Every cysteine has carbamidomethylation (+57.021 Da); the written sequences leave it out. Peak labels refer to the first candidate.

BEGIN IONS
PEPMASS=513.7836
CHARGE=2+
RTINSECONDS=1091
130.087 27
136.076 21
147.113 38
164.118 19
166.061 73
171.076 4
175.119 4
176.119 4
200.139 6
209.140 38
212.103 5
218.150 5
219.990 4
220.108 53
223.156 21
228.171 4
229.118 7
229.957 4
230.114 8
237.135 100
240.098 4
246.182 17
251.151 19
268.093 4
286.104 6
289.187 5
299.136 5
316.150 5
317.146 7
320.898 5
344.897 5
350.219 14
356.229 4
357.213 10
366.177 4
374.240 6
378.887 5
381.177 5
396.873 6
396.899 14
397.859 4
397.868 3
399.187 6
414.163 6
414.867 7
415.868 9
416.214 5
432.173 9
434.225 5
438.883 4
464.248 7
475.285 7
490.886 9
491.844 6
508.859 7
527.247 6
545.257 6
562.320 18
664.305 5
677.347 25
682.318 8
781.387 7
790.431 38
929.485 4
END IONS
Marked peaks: y1-NH3 = 130.09, y1 = 147.11, a2 = 209.14, internal TQ-H2O = 212.10, internal HL-CO = 223.16, y2-H2O = 228.17, internal LD = 229.12, internal TQ = 230.11, b2 = 237.14, y2 = 246.18, internal HL = 251.15, internal STQ-H2O = 299.14, internal LDS = 316.15, internal STQ = 317.15, b3 = 350.22, y3-H2O = 356.23, y3-NH3 = 357.21, internal HLD = 366.18, y3 = 374.24, internal STQV = 416.21, internal DSTQ = 432.17, y8++ = 464.25, y4 = 475.29, y5 = 562.32, y6 = 677.35, b7 = 781.39, y7 = 790.43
Sequence: VHLDSTQVK 99%
PTMs: none | Precursor error: +2.0 ppm | Share of listed intensity explained: 57% | Protein's organism: Equus caballus

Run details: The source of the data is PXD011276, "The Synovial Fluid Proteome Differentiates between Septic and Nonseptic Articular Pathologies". organism=Equus caballus. Recorded for this sample: material: synovial fluid; health: osteochondrosis; extract: ProteoMiner low-abundance protein enrichment, on-bead tryptic digest. Proteins were cut into peptides with trypsin. The instrument in this experiment was Q Exactive.